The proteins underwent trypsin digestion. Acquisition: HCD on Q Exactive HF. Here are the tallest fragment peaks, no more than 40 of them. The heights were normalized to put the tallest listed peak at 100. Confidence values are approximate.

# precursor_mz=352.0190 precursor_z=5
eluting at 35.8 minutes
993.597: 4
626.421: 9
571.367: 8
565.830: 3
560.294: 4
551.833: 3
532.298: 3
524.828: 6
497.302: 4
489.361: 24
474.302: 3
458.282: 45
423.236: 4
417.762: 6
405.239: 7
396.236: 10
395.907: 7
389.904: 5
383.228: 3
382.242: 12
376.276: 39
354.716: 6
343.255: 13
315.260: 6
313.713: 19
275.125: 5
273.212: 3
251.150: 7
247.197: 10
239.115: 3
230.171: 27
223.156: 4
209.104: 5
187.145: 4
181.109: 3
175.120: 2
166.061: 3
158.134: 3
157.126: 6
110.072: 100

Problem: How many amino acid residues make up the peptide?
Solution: Peptide length = 11 residues.

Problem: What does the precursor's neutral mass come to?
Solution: By the relation M = (m/z − 1.00728) × 5, M is 1755.059 Da.

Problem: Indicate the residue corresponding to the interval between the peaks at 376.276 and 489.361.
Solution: Gap of 113.085 observed, consistent with residue mass 113.084 for leucine or isoleucine (L/I).

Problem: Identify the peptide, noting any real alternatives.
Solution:
* [+229.1629]-LDIHTLAHHLK[+229.1629]: 99%

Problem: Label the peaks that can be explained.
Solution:
* 376.28 = y1
* 489.36 = y2
* 626.42 = y3
* 313.71 = y3++
* 382.24 = y4++
* 417.76 = y5++
* 474.30 = y6++
* 524.83 = y7++
* 395.91 = y8+++
* 343.26 = b1
* 458.28 = b2
* 571.37 = b3
* 354.72 = b4++
* 405.24 = b5++
* 993.60 = b7
* 497.30 = b7++
* 565.83 = b8++
* 396.24 = b5-H2O++
* 315.26 = a1
* 181.11 = AH-CO internal
* 209.10 = AH internal
* 223.16 = IH-CO internal
* 239.12 = HT internal
* 251.15 = IH internal
* 275.13 = HH internal
* 423.24 = HTLA internal
* 110.07 = imm. H
* 230.17 = tag ion

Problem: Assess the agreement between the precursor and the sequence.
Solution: m/z (calc) = 352.0185; error = +1.4 ppm.